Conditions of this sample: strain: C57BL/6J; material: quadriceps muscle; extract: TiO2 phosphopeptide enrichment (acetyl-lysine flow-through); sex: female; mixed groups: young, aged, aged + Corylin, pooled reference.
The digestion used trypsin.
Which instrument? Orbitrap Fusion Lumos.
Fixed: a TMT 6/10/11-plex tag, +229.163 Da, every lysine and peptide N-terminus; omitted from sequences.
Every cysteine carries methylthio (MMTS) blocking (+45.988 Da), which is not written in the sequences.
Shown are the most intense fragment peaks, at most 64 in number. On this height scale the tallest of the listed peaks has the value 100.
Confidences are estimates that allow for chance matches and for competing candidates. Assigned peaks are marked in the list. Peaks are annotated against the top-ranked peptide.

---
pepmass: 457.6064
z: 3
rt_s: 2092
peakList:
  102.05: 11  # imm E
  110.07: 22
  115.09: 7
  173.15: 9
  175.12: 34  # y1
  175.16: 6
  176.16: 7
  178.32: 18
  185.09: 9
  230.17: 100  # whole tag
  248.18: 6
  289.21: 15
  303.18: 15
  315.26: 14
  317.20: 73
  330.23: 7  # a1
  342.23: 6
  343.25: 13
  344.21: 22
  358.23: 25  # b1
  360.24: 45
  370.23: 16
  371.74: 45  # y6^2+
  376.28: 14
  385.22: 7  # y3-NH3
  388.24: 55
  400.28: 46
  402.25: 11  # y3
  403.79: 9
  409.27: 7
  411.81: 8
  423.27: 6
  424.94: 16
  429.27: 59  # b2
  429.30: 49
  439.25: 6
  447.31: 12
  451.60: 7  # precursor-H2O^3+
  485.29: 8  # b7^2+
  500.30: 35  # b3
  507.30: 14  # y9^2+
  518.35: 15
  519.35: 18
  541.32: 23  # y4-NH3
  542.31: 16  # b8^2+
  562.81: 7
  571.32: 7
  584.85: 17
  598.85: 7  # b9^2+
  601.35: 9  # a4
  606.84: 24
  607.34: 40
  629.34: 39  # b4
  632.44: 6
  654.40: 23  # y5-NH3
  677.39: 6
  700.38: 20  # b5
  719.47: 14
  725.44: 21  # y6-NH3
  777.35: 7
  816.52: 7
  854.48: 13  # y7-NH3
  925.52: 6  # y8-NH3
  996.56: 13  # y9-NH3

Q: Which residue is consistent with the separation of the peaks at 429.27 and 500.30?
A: The gap comes to 71.03. The residue that fits is alanine (A), residue mass 71.04.

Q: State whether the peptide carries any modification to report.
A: No, there is none to report.

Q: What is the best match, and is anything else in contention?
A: QAAEAIRNLR, 99%

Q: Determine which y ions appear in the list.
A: y1, y3, y6 and y9.

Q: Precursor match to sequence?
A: By calculation the m/z is 457.6070, which means an error of -1.4 ppm.